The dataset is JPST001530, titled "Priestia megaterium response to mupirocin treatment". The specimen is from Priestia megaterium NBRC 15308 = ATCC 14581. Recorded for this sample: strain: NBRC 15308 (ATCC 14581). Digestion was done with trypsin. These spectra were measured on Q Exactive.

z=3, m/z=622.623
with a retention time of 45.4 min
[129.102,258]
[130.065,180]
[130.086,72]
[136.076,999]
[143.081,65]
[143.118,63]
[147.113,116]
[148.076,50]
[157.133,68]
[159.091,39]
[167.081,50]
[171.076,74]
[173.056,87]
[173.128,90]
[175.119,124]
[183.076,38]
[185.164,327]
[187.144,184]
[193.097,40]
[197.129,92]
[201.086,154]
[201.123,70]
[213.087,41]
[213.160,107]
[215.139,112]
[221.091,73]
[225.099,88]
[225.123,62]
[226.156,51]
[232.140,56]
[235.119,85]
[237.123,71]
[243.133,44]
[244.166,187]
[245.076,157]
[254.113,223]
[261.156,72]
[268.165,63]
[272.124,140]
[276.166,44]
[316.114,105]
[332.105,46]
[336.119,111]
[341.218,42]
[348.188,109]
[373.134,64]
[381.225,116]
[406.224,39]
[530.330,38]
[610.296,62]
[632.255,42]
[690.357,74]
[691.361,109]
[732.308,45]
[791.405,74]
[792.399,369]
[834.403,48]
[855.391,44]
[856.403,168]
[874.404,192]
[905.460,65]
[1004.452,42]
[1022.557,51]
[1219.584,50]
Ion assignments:
y1-H2O	129.10
y1-NH3	130.09
imm Y	136.08
y1	147.11
a2	193.10
b2	221.09
y2-H2O	226.16
y2	244.17
DEA internal	316.11
b3	336.12
GDEA internal	373.13
y3	381.23
y5	610.30
y7	874.40
Assignment: YGDEAITLETYNDHPK
Probability: 0.90
Next best: -
Formula: C82H120N20O30
Bonds covered: 7 of 15
Protein: DUF2628 domain-containing protein (BG04_193, A0A0B6AUC1)
Residues: 173-188
Protein's organism: Priestia megaterium